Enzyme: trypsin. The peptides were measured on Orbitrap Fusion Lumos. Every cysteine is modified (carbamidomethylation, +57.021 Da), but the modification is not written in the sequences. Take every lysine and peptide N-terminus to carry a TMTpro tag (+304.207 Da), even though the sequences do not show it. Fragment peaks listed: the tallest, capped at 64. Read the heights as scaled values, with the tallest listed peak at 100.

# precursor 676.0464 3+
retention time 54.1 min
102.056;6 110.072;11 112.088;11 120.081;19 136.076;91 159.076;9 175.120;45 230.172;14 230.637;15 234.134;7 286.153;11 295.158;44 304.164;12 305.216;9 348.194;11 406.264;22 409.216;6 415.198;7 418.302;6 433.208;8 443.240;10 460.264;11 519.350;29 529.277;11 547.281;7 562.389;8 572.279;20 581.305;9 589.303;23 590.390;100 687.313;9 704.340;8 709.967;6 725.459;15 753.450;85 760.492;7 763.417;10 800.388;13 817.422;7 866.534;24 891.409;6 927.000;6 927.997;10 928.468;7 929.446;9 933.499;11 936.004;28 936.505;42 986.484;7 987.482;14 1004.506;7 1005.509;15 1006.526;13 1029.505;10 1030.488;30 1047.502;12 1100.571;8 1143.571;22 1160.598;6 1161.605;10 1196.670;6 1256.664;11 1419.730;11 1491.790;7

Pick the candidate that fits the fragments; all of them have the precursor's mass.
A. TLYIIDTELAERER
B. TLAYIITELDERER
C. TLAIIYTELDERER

Pick B, TLAYIITELDERER. Number of matched b and y ions: 8 for A, 16 for B and 13 for C.

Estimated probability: 99%
Peak identities:
  102.056 immonium E
  112.088 immonium R-NH3
  136.076 immonium Y
  175.120 y1
  230.637 y3++
  286.153 y2-H2O
  295.158 y4++
  304.164 y2
  305.216 tag ion
  348.194 internal-LAY
  406.264 b1
  409.216 y6++
  415.198 internal-ERE
  443.240 y3-NH3
  460.264 y3
  519.350 b2
  562.389 a3
  572.279 y4-NH3
  589.303 y4
  590.390 b3
  687.313 y5-NH3
  704.340 y5
  725.459 a4
  753.450 b4
  800.388 y6-NH3
  817.422 y6
  866.534 b5
  928.468 y7-H2O
  929.446 y7-NH3
  1029.505 y8-H2O
  1030.488 y8-NH3
  1047.502 y8
  1143.571 y9-NH3
  1160.598 y9
  1256.664 y10-NH3
  1419.730 y11-NH3